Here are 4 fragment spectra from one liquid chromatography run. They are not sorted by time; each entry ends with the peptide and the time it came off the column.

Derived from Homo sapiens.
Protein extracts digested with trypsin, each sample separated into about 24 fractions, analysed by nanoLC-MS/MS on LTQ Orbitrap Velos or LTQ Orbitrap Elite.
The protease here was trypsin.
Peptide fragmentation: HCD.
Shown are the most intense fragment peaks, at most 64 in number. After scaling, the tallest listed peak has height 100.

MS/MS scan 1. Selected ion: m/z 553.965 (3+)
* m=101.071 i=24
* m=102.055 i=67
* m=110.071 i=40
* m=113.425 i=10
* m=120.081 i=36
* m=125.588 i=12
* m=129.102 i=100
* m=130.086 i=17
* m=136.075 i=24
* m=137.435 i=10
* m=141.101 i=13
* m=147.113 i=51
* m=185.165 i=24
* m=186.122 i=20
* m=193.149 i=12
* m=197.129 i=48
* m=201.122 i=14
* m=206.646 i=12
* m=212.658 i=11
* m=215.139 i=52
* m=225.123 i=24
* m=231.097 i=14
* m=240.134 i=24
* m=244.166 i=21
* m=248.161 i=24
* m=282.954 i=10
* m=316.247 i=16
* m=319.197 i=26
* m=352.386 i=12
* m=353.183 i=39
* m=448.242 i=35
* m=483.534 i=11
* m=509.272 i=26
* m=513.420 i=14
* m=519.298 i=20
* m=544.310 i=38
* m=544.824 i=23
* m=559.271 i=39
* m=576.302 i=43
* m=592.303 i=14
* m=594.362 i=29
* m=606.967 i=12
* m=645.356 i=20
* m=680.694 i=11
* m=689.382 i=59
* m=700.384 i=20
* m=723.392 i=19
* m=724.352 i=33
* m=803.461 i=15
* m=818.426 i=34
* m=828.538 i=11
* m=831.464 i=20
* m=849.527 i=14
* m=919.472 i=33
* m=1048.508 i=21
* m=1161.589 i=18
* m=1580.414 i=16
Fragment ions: {"147.11": "y1 +K", "248.16": "y2 +T", "319.20": "y3 +A", "448.24": "y4 +E", "576.30": "y5 +Q", "689.38": "y6 +L", "818.43": "y7 +E", "919.47": "y8 +T", "1048.51": "y9 +E", "1161.59": "y10 +L", "645.36": "y11 2+ +K", "129.10": "y1-H2O", "130.09": "y1-NH3", "559.27": "y5-NH3", "700.38": "y12-H2O 2+", "225.12": "b2-H2O", "353.18": "b3-H2O", "594.36": "b5-H2O", "723.39": "b6-H2O", "102.06": "a1", "215.14": "a2", "231.10": "ET internal", "101.07": "immonium Q"}
Candidate peptides:
1. EIQKLETELQEATK (0.99)
Elution time: 62.4 minutes

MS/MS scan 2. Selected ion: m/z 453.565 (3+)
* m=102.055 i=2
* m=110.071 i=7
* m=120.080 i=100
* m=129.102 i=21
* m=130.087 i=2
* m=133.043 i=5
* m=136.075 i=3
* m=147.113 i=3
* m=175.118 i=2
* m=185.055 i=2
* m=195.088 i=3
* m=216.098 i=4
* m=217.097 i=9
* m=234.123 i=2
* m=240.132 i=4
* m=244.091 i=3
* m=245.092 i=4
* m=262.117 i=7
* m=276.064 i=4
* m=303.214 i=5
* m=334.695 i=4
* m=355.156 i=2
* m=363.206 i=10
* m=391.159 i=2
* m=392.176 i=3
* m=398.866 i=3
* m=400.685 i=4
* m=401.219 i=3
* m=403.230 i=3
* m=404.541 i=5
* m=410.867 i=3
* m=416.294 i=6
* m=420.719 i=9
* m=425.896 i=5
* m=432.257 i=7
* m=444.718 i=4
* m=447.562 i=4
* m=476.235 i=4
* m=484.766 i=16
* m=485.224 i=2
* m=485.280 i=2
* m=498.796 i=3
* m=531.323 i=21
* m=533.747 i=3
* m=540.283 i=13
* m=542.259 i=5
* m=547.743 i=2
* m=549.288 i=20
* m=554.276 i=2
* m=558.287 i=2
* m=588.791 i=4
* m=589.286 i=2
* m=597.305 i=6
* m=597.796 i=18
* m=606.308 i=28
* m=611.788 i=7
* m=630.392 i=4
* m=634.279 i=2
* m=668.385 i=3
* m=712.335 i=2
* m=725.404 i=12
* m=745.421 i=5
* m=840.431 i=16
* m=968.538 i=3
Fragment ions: {"147.11": "y1 +K", "303.21": "y2 +R", "432.26": "y3 +E", "531.32": "y4 +V", "668.39": "y5 +H", "334.70": "y5 2+", "725.40": "y6 +G", "363.21": "y6 2+", "840.43": "y7 +D", "420.72": "y7 2+", "484.77": "y8 2+ +K", "549.29": "y9 2+ +E", "606.31": "y10 2+ +N", "404.54": "y10 3+", "262.12": "b2 +FN", "391.16": "b3 +E", "634.28": "b5 +KD", "129.10": "y1-H2O", "130.09": "y1-NH3", "540.28": "y9-H2O 2+", "597.31": "y10-H2O 2+", "245.09": "b2-NH3", "234.12": "a2", "447.56": "precursor-H2O 3+", "195.09": "GH internal", "216.10": "NE-CO internal", "244.09": "NE internal", "102.06": "immonium E", "110.07": "immonium H", "120.08": "immonium F"}
Candidate peptides:
1. FNEKDGHVERK (0.99)
Elution time: 19.7 minutes

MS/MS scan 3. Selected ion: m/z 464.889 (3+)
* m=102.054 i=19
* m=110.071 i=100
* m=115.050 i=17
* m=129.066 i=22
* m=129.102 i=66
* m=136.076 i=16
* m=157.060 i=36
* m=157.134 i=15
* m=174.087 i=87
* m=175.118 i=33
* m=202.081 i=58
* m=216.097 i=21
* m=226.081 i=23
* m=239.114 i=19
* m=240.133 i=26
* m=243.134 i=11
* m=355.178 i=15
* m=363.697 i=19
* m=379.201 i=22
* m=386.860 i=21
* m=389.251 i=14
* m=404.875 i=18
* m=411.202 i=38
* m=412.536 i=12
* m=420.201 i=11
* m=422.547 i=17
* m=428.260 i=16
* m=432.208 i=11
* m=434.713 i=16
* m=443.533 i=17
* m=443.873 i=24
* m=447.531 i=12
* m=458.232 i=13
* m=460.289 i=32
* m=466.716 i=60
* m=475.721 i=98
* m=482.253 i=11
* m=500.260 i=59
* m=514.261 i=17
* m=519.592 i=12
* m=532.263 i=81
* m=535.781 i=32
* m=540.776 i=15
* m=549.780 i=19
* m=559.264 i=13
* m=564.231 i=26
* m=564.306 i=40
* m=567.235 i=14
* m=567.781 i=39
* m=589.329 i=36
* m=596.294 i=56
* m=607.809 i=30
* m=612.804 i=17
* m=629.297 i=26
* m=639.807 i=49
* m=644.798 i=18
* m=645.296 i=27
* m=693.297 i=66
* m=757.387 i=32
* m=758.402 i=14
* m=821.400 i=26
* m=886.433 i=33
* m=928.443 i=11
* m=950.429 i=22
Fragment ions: {"175.12": "y1 +R", "693.30": "y5", "821.40": "y6 +K", "411.20": "y6 2+", "950.43": "y7 +E", "475.72": "y7 2+", "532.26": "y8 2+ +L", "567.78": "y9 2+ +A", "596.29": "y10 2+ +G", "639.81": "y11 2+ +S", "202.08": "b2 +NS", "500.26": "y4-CH4SO", "629.30": "y5-CH4SO", "379.20": "y6-CH4SO 2+", "886.43": "y7-CH4SO", "466.72": "y7-H2O 2+", "535.78": "y9-CH4SO 2+", "559.26": "y9-NH3 2+", "607.81": "y11-CH4SO 2+", "174.09": "a2", "216.10": "SGA internal", "102.05": "immonium E"}
Candidate peptides:
1. NSGALEKENQM[Oxidation]R (0.99)
Elution time: 21.2 minutes

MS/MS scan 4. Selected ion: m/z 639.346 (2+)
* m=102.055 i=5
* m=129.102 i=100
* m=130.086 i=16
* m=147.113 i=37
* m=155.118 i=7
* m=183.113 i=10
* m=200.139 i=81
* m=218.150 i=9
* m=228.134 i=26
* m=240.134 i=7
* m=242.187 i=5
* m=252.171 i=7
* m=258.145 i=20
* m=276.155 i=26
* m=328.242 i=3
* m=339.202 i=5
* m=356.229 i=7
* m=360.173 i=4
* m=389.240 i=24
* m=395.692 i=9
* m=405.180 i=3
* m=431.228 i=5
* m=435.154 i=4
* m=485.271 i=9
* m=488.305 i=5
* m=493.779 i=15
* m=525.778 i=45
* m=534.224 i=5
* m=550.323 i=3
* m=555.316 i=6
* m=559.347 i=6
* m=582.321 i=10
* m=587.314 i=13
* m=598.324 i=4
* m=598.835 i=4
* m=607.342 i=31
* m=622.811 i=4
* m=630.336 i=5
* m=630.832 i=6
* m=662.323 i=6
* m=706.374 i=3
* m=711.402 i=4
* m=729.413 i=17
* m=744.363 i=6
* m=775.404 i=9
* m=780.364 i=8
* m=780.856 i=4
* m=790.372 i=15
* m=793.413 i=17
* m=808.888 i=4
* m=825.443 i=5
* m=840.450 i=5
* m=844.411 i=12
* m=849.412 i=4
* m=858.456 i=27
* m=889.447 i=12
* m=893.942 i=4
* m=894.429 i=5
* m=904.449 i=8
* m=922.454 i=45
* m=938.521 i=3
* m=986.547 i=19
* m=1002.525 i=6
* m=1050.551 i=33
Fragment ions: {"147.11": "y1 +K", "276.16": "y2 +E", "389.24": "y3 +L", "488.31": "y4 +V", "559.35": "y5 +A", "706.37": "y6 +M[Oxidation]", "793.41": "y7 +S", "922.45": "y8 +E", "1050.55": "y9 +K", "525.78": "y9 2+", "582.32": "y10 2+ +L", "228.13": "b2 +NL", "356.23": "b3 +K", "485.27": "b4 +E", "360.17": "b6 2+ +SM[Oxidation]", "790.37": "b7 +A", "395.69": "b7 2+", "889.45": "b8 +V", "1002.53": "b9 +L", "129.10": "y1-H2O", "130.09": "y1-NH3", "258.15": "y2-H2O", "729.41": "y7-CH4SO", "775.40": "y7-H2O", "858.46": "y8-CH4SO", "904.45": "y8-H2O", "986.55": "y9-CH4SO", "493.78": "y9-CH4SO 2+", "550.32": "y10-CH4SO 2+", "339.20": "b3-NH3", "825.44": "b8-CH4SO", "200.14": "a2", "607.34": "precursor-CH4SO 2+", "630.34": "precursor-H2O 2+", "630.83": "precursor-NH3 2+", "242.19": "LK internal", "405.18": "SM[Oxidation]AV internal", "435.15": "ESM[Oxidation]A internal", "102.06": "immonium E"}
Candidate peptides:
1. NLKESM[Oxidation]AVLEK (0.90)
Elution time: 37.1 minutes